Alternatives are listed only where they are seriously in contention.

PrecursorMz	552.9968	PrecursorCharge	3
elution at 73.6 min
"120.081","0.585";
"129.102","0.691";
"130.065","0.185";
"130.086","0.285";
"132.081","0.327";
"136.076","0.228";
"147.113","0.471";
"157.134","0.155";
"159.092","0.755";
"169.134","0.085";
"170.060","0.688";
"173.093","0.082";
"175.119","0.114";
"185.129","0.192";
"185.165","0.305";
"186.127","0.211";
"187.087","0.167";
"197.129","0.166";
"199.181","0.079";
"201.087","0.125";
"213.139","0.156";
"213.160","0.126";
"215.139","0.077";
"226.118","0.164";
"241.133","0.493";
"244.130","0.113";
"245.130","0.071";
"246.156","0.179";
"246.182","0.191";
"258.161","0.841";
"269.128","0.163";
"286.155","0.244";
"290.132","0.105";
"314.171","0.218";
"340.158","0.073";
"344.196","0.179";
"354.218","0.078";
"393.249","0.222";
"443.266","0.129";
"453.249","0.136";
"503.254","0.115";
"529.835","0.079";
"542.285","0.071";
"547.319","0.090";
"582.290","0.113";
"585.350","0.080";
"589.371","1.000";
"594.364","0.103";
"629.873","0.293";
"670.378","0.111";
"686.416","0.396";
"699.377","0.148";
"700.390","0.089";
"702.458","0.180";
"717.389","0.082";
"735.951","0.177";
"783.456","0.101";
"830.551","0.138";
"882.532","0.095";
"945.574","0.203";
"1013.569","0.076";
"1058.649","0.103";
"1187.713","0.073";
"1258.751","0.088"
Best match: WVIAELDKIPVFVK (99%)
Modified residues: none
Chemical formula: C82H129N17O19
Error: +2.1 ppm
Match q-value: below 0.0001
Residues whose order the peaks leave open: P10-V11
Peak annotations: 120.081 = imm(F) | 129.102 = y1-H2O+ | 130.086 = y1-NH3+ | 147.113 = y1+ | 157.134 = internal IA-CO | 159.092 = imm(W) | 173.093 = internal AE-CO | 185.129 = internal IA | 185.165 = internal VI-CO | 197.129 = y3++ | 201.087 = internal AE | 213.160 = internal VI | 244.130 = internal DK | 246.182 = y2+ | 258.161 = a2+ | 286.155 = b2+ | 314.171 = internal IAE | 344.196 = internal PVF | 393.249 = y3+ | 443.266 = internal PVFV | 529.835 = y9++ | 547.319 = prec-NH3+++ | 585.350 = y10-H2O++ | 589.371 = y5+ | 594.364 = y10++ | 629.873 = y11++ | 686.416 = y12++ | 702.458 = y6+ | 735.951 = y13++ | 830.551 = y7+ | 945.574 = y8+ | 1058.649 = y9+ | 1187.713 = y10+ | 1258.751 = y11+

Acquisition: Derived from Maribacter sp. MAR_2009_72. Cells pelleted, bead-beating lysis, short SDS-PAGE run, in-gel trypsin digestion, C18 desalting; EASY-nLC 1200 with self-packed C18 column, 85 min gradient, Q Exactive HF data-dependent top 15 acquisition, label-free quantification. Sample conditions: strain: MAR_2009_72 (DSM 29384); material: cells; medium: HaHa_100V with 0.3 g/L casamino acids; treatment: galactose; dose: 2 g/L; time: harvest at OD600 0.25. Proteolysis was carried out with trypsin. Fragmentation: HCD; instrument: Q Exactive HF.